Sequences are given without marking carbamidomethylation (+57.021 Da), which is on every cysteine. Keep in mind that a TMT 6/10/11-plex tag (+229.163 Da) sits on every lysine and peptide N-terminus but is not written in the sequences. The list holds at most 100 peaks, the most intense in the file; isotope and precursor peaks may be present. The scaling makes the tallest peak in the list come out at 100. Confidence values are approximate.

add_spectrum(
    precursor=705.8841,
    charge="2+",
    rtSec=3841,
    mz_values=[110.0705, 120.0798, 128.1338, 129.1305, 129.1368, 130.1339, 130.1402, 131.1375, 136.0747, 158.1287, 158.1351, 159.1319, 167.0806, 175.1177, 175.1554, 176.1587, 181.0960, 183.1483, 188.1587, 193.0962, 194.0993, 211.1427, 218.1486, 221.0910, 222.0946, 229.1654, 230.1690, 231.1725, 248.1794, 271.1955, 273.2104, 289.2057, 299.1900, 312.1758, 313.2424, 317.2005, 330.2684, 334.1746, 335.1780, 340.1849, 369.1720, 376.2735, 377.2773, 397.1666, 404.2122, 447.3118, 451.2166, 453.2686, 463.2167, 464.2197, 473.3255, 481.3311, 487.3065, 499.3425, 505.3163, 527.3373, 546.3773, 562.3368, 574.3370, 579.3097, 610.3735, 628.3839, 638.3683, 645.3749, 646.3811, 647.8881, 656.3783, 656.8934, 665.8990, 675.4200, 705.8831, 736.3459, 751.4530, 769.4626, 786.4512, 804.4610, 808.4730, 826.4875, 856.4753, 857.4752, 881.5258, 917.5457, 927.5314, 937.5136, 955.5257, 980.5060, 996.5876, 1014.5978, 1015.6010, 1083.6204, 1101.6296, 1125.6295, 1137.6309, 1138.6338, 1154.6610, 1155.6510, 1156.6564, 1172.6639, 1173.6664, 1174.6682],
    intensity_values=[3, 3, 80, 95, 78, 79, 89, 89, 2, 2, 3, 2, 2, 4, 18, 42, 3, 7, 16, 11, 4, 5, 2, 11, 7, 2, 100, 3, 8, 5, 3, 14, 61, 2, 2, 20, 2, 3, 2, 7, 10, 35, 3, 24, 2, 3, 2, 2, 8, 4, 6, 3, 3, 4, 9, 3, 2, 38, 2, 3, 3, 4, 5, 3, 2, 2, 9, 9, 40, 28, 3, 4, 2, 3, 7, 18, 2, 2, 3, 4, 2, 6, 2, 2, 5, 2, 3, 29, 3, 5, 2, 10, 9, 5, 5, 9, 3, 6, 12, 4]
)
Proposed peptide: S(ph)PLELGEK (near certain, 99%)
Elemental formula: C54[13C]8H106N11[15N]2O21P
Monoisotopic mass: 1409.7573 Da
Matched intensity: 65%
Backbone bonds with an ion: 7 of 7
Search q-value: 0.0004
Protein match: NGFI-A-binding protein 2 (NAB2, Q15742)
Residues: 162-169
Species: Homo sapiens
Precursor neutral mass: 1409.754 Da
Order not shown by the fragments: none
Fragment matches: 128.1338 [reporter ion] | 129.1305 [reporter ion] | 129.1368 [reporter ion] | 130.1339 [reporter ion] | 130.1402 [reporter ion] | 131.1375 [reporter ion] | 230.1690 [cleaved tag] | 231.1725 [cleaved tag+i] | 340.1849 [internal PLE] | 369.1720 [a1] | 376.2735 [y1] | 377.2773 [y1+i] | 397.1666 [b1] | 453.2686 [internal PLEL] | 487.3065 [y2-H2O] | 505.3163 [y2] | 562.3368 [y3] | 579.3097 [a3] | 638.3683 [b4-H3PO4] | 656.8934 [prec-H3PO4²⁺] | 675.4200 [y4] | 705.8831 [prec²⁺] | 736.3459 [b4] | 751.4530 [b5-H3PO4] | 786.4512 [y5-H2O] | 804.4610 [y5] | 808.4730 [b6-H3PO4] | 917.5457 [y6] | 937.5136 [b7-H3PO4] | 996.5876 [y7-H2O] | 1014.5978 [y7] | 1015.6010 [y7+i]

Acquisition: Origin (species): Homo sapiens. Recorded for this sample: strain: KKU-213; material: biliary tract cancer cells; extract: IMAC phosphopeptide enrichment. The protease used was trypsin. What were the spectra measured on? Q Exactive.